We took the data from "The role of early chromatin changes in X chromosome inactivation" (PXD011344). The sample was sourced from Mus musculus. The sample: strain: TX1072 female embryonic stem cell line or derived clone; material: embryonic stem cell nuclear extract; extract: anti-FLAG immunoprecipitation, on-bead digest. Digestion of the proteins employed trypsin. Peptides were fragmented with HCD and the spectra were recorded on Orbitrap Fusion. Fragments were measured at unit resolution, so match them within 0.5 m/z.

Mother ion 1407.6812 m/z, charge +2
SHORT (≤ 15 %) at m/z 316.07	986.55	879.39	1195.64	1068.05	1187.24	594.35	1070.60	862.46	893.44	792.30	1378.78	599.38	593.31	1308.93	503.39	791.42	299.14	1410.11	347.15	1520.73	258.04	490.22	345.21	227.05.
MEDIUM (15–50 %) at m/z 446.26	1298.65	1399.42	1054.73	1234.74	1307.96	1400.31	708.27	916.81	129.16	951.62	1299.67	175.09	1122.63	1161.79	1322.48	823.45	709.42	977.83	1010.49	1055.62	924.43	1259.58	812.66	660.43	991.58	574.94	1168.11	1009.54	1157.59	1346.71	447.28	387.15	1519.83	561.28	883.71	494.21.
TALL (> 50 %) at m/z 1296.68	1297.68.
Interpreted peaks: {"y1+": 175.09, "y3+": 345.21, "y4+": 446.26, "y5+": 561.28, "y6+": 660.43, "y7+": 823.45, "y8+": 986.55, "y11+": 1296.68, "y22++": 1234.74, "b3+": 347.15, "b4+": 494.21, "b5+": 593.31, "b6+": 708.27, "b9+": 1009.54, "b10+": 1122.63, "b11+": 1259.58, "b12+": 1346.71, "y4+ isotope": 447.28, "y11+ isotope": 1297.68}
Match: SMKFVDGLMIHSGDPVNYYVDTAVR (0.99)
Mods: none
Precursor error: -1.4 ppm
Bonds covered: 16 of 24
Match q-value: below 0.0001
From protein: Small ribosomal subunit protein uS3 (Rps3, P62908)
Location: 149-173
Protein's organism: Mus musculus
Order not shown by the fragments: S1-K3, G7-M9, G13-D14, P15-N17, A23-V24